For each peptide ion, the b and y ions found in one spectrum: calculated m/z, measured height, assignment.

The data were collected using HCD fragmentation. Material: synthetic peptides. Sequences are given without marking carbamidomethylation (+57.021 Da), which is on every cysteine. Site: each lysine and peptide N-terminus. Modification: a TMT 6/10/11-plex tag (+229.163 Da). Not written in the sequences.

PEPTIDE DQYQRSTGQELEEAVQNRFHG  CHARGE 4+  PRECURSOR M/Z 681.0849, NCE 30
213.098 = 0.14 y2+
345.197 = 0.10 b1+
360.167 = 0.02 y3+
379.688 = 0.07 y6++
429.222 = 0.10 y7++
460.743 = 0.05 b5++
464.741 = 0.10 y8++
473.256 = 0.05 b2+
516.268 = 0.02 y4+
529.262 = 0.07 y9++
554.783 = 0.05 b7++
583.294 = 0.10 b8++
630.311 = 0.17 y5+
647.323 = 0.38 b9++
711.844 = 1.00 b10++
758.369 = 0.33 y6+
768.386 = 0.36 b11++
788.058 = 0.21 b18+++
832.908 = 0.38 b12++
837.081 = 0.14 b19+++
857.438 = 0.14 y7+
897.429 = 0.33 b13++
928.475 = 0.10 y8+
932.947 = 0.21 b14++
982.482 = 0.05 b15++
1057.517 = 0.07 y9+
1186.560 = 0.02 y10+

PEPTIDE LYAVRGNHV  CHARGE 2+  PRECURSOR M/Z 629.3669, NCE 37
118.086 = 0.03 y1+
255.145 = 0.50 y2+
343.254 = 0.91 b1+
369.188 = 0.06 y3+
416.766 = 0.21 b5++
426.210 = 0.23 y4+
445.276 = 0.05 b6++
502.298 = 0.32 b7++
506.318 = 0.31 b2+
570.827 = 1.00 b8++
577.355 = 0.47 b3+
582.311 = 0.08 y5+
676.423 = 0.31 b4+
681.379 = 0.12 y6+
752.416 = 0.32 y7+
832.524 = 0.10 b5+
889.546 = 0.10 b6+
915.480 = 0.86 y8+

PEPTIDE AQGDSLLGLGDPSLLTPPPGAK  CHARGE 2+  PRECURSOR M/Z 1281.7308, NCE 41
301.207 = 0.22 b1+
376.276 = 0.26 y1+
429.266 = 0.19 b2+
447.313 = 0.08 y2+
486.287 = 0.08 b3+
504.334 = 0.14 y3+
601.314 = 0.47 b4+
601.387 = 0.52 y4+
688.346 = 0.42 b5+
698.440 = 1.00 y5+
795.493 = 0.65 y6+
801.430 = 0.39 b6+
896.540 = 0.06 y7+
914.514 = 0.26 b7+
971.536 = 0.29 b8+
1084.620 = 0.08 b9+
1141.641 = 0.05 b10+
1256.668 = 0.22 b11+
1440.753 = 0.02 b13+